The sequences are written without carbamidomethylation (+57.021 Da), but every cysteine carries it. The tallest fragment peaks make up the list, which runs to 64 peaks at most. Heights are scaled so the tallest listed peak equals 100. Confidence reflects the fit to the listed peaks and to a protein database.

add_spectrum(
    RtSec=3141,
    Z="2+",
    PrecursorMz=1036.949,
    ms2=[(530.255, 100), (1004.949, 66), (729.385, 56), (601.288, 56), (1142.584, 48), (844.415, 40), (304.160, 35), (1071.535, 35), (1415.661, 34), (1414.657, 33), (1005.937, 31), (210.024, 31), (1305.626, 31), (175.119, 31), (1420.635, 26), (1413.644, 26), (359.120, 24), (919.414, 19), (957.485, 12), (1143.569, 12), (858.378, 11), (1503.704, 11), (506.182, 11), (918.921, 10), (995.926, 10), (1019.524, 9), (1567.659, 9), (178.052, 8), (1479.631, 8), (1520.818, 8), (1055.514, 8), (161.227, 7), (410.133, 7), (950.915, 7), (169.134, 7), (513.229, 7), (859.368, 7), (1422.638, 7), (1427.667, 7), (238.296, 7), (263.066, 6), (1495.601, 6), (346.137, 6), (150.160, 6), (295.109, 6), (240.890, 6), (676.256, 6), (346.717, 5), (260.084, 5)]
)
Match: GDADFM(ox)DYANIDKAPEER
Assignment confidence: firm
Lower-ranked matches: none
Modified residues: oxidation on M6
Chemical formula: C87H129N23O34S
Explained peaks: 175.12 y1, 263.07 int(M(ox)D), 295.11 int(FM(ox)), 304.16 y2, 359.12 b4, 410.13 int(DFM(ox)), 506.18 b5, 513.23 y4-17, 530.26 y4, 601.29 y5, 729.39 y6, 844.42 y7, 918.92 y16-64^2, 950.92 y16^2, 957.49 y8, 1004.95 prec-64^2, 1071.54 y9, 1142.58 y10, 1305.63 y11, 1420.64 y12, 1479.63 b14-64, 1503.70 y13-64

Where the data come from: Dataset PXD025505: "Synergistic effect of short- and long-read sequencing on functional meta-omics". The protease here was trypsin. Instrument of acquisition: Q Exactive HF.